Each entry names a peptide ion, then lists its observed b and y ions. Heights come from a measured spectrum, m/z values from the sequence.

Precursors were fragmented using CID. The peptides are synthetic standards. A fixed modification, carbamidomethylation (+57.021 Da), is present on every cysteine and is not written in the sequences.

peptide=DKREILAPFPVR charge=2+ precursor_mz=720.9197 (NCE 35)
244.1292	1	b2
274.1874	1	y2
343.7029	1	y6^2
371.2401	1	y3
378.2242	1	b6^2
400.2303	1	b3
400.2449	1	y7^2
462.2691	1	b8^2
518.3085	1	y4
521.3082	1	y9^2
529.2729	1	b4
535.8033	1	b9^2
584.3297	1	b10^2
599.3588	3	y10^2
615.3613	2	y5
633.8639	1	b11^2
642.3569	1	b5
663.4062	100	y11^2
686.3984	2	y6
755.4410	1	b6
799.4825	2	y7
826.4781	1	b7
912.5665	2	y8
923.5309	1	b8
1041.6091	4	y9
1070.5994	2	b9
1167.6521	1	b10
1197.7102	1	y10
1266.7205	1	b11
1325.8052	1	y11

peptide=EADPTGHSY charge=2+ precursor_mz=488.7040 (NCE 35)
182.0812	5	y1
201.0870	2	b2
269.1132	5	y2
316.1139	5	b3
331.1506	100	y6^2
388.6641	25	y7^2
398.1670	1	b8^2
406.1721	4	y3
413.1667	1	b4
424.1827	1	y8^2
463.1936	48	y4
514.2144	1	b5
564.2413	14	y5
571.2358	1	b6
661.2940	38	y6
708.2947	1	b7
776.3210	12	y7
795.3268	1	b8
847.3581	1	y8

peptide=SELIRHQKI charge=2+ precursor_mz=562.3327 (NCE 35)
217.0819	8	b2
260.1969	7	y2
263.1608	1	y4^2
300.1792	1	b5^2
330.1660	7	b3
341.2114	1	y5^2
368.7086	1	b6^2
397.7534	5	y6^2
432.7379	15	b7^2
443.2500	2	b4
454.2954	23	y7^2
496.7854	100	b8^2
518.8167	1	y8^2
525.3143	5	y4
599.3511	10	b5
681.4155	11	y5
736.4100	19	b6
794.4995	6	y6
864.4686	21	b7
907.5836	3	y7
992.5636	1	b8
1036.6262	1	y8

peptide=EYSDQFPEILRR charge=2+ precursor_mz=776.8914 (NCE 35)
293.1132	1	b2
331.2201	3	y2
392.2454	5	y6^2
444.3041	5	y3
465.7796	6	y7^2
495.1722	1	b4
529.8089	100	y8^2
557.3882	12	y4
587.3224	5	y9^2
623.2308	2	b5
686.4308	2	y5
712.3701	56	y11^2
770.2991	1	b6
783.4835	7	y6
867.3519	3	b7
930.5519	2	y7
996.3945	5	b8
1058.6106	1	y8
1109.4786	1	b9
1173.6375	1	y9
1260.6696	1	y10
1378.6637	7	b11
1423.7328	1	y11

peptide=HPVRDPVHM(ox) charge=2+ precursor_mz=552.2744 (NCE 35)
166.0532	11	y1
235.1190	29	b2
250.1203	1	y4^2
303.1122	16	y2
303.1613	16	b5^2
334.1874	5	b3
385.6843	2	y6^2
401.2219	13	b7^2
402.1806	3	y3
435.2185	23	y7^2
469.7514	82	b8^2
483.7449	100	y8^2
490.2885	5	b4
499.2333	54	y4
605.3154	67	b5
614.2603	4	y5
702.3682	2	b6
770.3614	7	y6
801.4366	28	b7
869.4298	22	y7
938.4955	21	b8
966.4825	25	y8

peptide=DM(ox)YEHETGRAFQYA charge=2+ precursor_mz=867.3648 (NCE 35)
253.1183	1	y2
263.0696	2	b2
381.1768	2	y3
426.1329	4	b3
457.2299	1	y8^2
490.1767	1	b8^2
528.2453	2	y4
555.1755	3	b4
568.2273	2	b9^2
590.2807	8	y10^2
599.2824	1	y5
603.7458	3	b10^2
654.8020	3	y11^2
677.2800	11	b11^2
692.2344	10	b5
736.3337	13	y12^2
741.3093	100	b12^2
755.3835	5	y6
809.8514	43	y13^2
812.4050	19	y7
821.2770	16	b6
822.8410	74	b13^2
913.4526	31	y8
922.3247	6	b7
979.3462	2	b8
1042.4952	27	y9
1135.4473	8	b9
1179.5542	31	y10
1206.4844	8	b10
1308.5967	6	y11
1353.5529	12	b11
1471.6600	3	y12
1481.6115	2	b12

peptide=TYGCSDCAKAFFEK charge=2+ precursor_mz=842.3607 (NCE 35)
265.1183	5	b2
276.1554	5	y2
322.1397	2	b3
423.2238	17	y3
482.1704	5	b4
500.7497	3	y8^2
522.1997	1	b9^2
557.7183	1	b10^2
558.2631	2	y9^2
569.2025	3	b5
570.2922	27	y4
601.7792	3	y10^2
631.2524	2	b11^2
641.3293	33	y5
681.7945	23	y11^2
684.2294	14	b6
710.3052	100	y12^2
769.3079	24	b13^2
769.4243	24	y6
791.8369	21	y13^2
844.2600	1	b7
915.2971	7	b8
1000.4921	32	y8
1043.3921	10	b9
1114.4292	14	b10
1115.5190	22	y9
1202.5510	30	y10
1261.4977	21	b11
1362.5817	5	y11
1408.5660	15	b12
1419.6031	22	y12
1537.6086	15	b13
1582.6665	1	y13

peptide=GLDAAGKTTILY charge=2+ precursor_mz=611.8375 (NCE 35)
182.0812	9	y1
286.1397	4	b3
295.1652	32	y2
307.1689	1	b7^2
357.1768	6	b4
369.7234	1	y6^2
398.2342	1	y7^2
408.2165	4	b9^2
408.2493	4	y3
428.2140	17	b5
433.7527	1	y8^2
464.7585	29	b10^2
469.2713	2	y9^2
485.2354	5	b6
509.2970	3	y4
521.3006	100	b11^2
526.7848	3	y10^2
583.3268	5	y11^2
613.3304	1	b7
714.3781	5	b8
738.4396	5	y6
795.4611	25	y7
815.4258	11	b9
866.4982	10	y8
928.5098	75	b10
937.5353	4	y9
1041.5939	33	b11
1052.5623	2	y10

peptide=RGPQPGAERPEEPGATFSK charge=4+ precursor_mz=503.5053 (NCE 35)
147.1128	1	y1
156.0949	1	b3^2
214.1299	1	b2
220.1242	8	b4^2
234.1448	1	y2
241.6341	1	y4^2
268.6506	2	b5^2
277.1526	1	y5^2
297.1613	7	b6^2
311.1826	1	b3
317.1703	1	b9^3
332.6799	7	b7^2
349.5212	1	b10^3
354.1898	23	y7^2
381.2133	1	y3
397.2012	2	b8^2
418.7111	1	y8^2
435.5496	7	b12^3
439.2412	33	b4
467.9005	4	b13^3
473.5685	4	y13^3
475.2518	6	b9^2
482.2609	5	y4
483.2324	8	y9^2
486.9077	4	b14^3
492.5757	8	y14^3
510.5867	1	b15^3
523.7781	1	b10^2
524.9266	100	y15^3
536.2939	1	b5
544.2692	2	b16^3
553.2980	2	y5
567.6128	1	y16^3
588.2994	1	b11^2
593.2921	2	b17^3
593.3154	2	b6
599.9637	2	y17^3
610.3195	9	y6
622.3027	2	b18^3
652.8207	32	b12^2
664.3525	1	b7
674.3306	13	y12^2
701.3471	1	b13^2
707.3723	7	y7
709.8492	14	y13^2
729.8578	3	b14^2
738.3599	12	y14^2
765.3764	1	b15^2
786.8863	42	y15^2
793.3951	1	b8
815.9003	1	b16^2
836.4149	1	y8
850.9156	1	y16^2
889.4344	1	b17^2
899.4420	1	y17^2

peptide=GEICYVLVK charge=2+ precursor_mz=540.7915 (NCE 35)
187.0713	8	b2
246.1812	7	y2
300.1554	10	b3
359.2653	15	y3
391.2175	1	y6^2
447.7595	100	y7^2
458.3337	6	y4
460.1860	8	b4
512.2808	1	y8^2
621.3970	20	y5
623.2494	4	b5
722.3178	13	b6
781.4277	51	y6
835.4019	12	b7
894.5117	26	y7
934.4703	33	b8

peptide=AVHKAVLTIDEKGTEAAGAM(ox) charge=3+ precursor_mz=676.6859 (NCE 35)
237.0903	2	y2
254.1555	1	b5^2
294.1118	9	y3
308.1717	1	b3
360.2318	1	b7^2
365.1489	6	y4
410.7556	1	b8^2
426.2000	1	y9^2
436.1860	6	y5
436.2667	6	b4
467.2976	2	b9^2
507.3038	1	b5
524.8111	3	b10^2
548.2348	1	y11^2
565.2286	4	y6
589.3324	1	b11^2
604.7768	2	y12^2
606.3722	3	b6
653.3799	10	b12^2
655.3007	11	y13^2
666.2763	1	y7
711.8427	1	y14^2
719.4563	3	b7
723.2978	5	y8
732.4145	8	b14^2
761.3769	1	y15^2
796.8954	25	y16^2
796.9358	25	b15^2
820.5040	2	b8
832.4543	27	b16^2
851.3928	3	y9
860.9429	1	y17^2
867.9729	75	b17^2
896.4836	23	b18^2
929.4724	1	y18^2
932.0021	100	b19^2
980.4354	1	y10
1048.6150	2	b10
1095.4623	2	y11
1177.6576	1	b11
1208.5464	1	y12
1305.7526	1	b12
1309.5940	1	y13
1463.8217	1	b14

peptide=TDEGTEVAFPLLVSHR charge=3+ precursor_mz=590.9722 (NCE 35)
175.1190	1	y1
200.1086	1	y3^2
217.0819	20	b2
249.6428	1	y4^2
306.1848	1	y5^2
312.1779	1	y2
346.1245	8	b3
362.7269	1	y6^2
399.2099	5	y3
403.1460	2	b4
411.2532	7	y7^2
484.7874	6	y8^2
498.2783	6	y4
504.1936	3	b5
520.3060	13	y9^2
569.8402	12	y10^2
611.3624	3	y5
633.2362	2	b6
634.3615	19	y11^2
684.8853	20	y12^2
713.3961	57	y13^2
724.4464	1	y6
732.3046	2	b7
777.9174	100	y14^2
798.8989	1	b15^2
803.3417	2	b8
821.4992	7	y7
835.4308	14	y15^2
950.4102	1	b9
968.5676	2	y8
1039.6047	1	y9
1047.4629	1	b10
1138.6731	1	y10
1160.5470	1	b11
1267.7157	1	y11
1273.6311	1	b12
1372.6995	1	b13